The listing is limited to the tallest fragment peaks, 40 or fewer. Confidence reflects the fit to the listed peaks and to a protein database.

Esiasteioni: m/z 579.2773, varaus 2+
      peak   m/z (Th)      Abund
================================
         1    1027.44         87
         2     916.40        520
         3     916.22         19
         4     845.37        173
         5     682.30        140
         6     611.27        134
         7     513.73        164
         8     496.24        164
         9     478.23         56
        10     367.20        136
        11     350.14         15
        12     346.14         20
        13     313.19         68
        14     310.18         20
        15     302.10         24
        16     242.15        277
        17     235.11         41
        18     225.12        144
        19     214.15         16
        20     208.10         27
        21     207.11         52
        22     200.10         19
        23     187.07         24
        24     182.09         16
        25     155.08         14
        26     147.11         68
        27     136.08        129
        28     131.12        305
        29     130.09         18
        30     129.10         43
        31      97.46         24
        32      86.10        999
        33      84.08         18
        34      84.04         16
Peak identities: 147.11: y1 +K, 310.18: y2 +Y, 367.20: y3 +G, 496.24: y4 +E, 611.27: y5 +D, 682.30: y6 +A, 845.37: y7 +Y, 916.40: y8 +A, 242.15: b2 +IQ, 313.19: b3 +A, 129.10: y1-18, 130.09: y1-17, 478.23: y4-18, 1027.44: y9-17, 513.73: y9-18^2, 225.12: b2-17, 214.15: a2, 187.07: int(AD), 200.10: int(QA), 207.11: int(AY-28), 235.11: int(AY), 302.10: int(DEG), 350.14: int(YAD), 84.04: E-18 immonium, 84.08: K-17 immonium, 86.10: L/I immonium, 136.08: Y immonium
Proposed sequence: IQAYADEGYK (prob. 99%)
Chemical formula: C52H76N12O18
Calculated mass: 1156.5401 Da
Mass error: -0.0 ppm
From protein: Crossover junction endonuclease MUS81-like HHH domain-containing protein (CHLRE_09g388726v5, A0A2K3DDZ0)

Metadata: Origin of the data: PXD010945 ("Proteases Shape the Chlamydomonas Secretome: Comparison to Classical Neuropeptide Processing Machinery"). Species of origin: Chlamydomonas reinhardtii. Sample conditions: material: soluble secretome of mating gametes; extract: SDS-PAGE gel slice, tryptic digest. Peptides were generated by digestion with trypsin. Run on Orbitrap Fusion.